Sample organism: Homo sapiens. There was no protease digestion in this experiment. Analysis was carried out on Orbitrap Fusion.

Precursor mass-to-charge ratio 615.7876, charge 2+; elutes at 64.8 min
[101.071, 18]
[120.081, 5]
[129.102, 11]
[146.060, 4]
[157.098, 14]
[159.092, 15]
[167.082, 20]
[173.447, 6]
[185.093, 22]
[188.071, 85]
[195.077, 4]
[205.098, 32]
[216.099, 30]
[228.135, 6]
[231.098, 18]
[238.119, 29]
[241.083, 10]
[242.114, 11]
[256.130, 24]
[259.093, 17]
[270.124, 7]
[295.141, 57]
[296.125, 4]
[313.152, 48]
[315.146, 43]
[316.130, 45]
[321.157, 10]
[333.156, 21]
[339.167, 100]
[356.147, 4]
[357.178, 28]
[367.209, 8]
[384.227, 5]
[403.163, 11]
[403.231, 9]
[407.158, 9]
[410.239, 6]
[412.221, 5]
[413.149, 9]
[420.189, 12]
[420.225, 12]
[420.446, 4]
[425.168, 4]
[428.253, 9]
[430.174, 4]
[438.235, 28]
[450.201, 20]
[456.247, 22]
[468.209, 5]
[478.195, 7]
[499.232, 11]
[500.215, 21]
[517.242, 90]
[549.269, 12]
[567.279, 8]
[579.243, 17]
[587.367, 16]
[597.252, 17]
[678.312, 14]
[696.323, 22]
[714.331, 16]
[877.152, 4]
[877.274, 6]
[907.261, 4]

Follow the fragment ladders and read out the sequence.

Since the precursor at m/z 615.7876 has charge 2+, its neutral mass is 1229.561 Da.

y series, reading in from the C-terminus, initial value water plus a proton (19.018):
y1 205.098: +186.080 = W
y2 333.156: +128.058 = Q
y3 420.189: +87.033 = S
y4 517.242: +97.053 = P
Interval from the last y ion to the full peptide (MH+): 713.33 = residues not identified by this step

Stepping through the b ions from the N-terminus, beginning from a proton (1.007):
b2 259.093: +258.086 = a mass that would fit E + E
b3 356.147: +97.054 = P
b(n) 714.331: +358.184 = residues not identified by this step

So far the sequence reads <gap 258.086>P<gap 358.184>PSQW, with masses in place of the unread parts.

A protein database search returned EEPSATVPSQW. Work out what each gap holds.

258.086 Da is EE, whose residues add up to 258.085.
358.184 Da is SATV, whose residues add up to 358.185.
The whole peptide comes to 1229.556 Da, against 1229.561 measured.

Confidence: 99%
Peak assignments: {"205.098": "y1", "333.156": "y2", "420.189": "y3", "517.242": "y4", "259.093": "b2", "356.147": "b3", "714.331": "b7", "315.146": "y2-H2O", "316.130": "y2-NH3", "403.163": "y3-NH3", "499.232": "y4-H2O", "500.215": "y4-NH3", "241.083": "b2-H2O", "425.168": "b4-H2O", "597.252": "b6-H2O", "696.323": "b7-H2O", "231.098": "a2", "238.119": "PSA-H2O internal", "256.130": "PSA internal", "295.141": "PSQ-H2O internal", "313.152": "PSQ internal", "357.178": "PSAT internal", "412.221": "VPSQ internal", "456.247": "PSATV internal", "101.071": "Q immonium", "159.092": "W immonium"}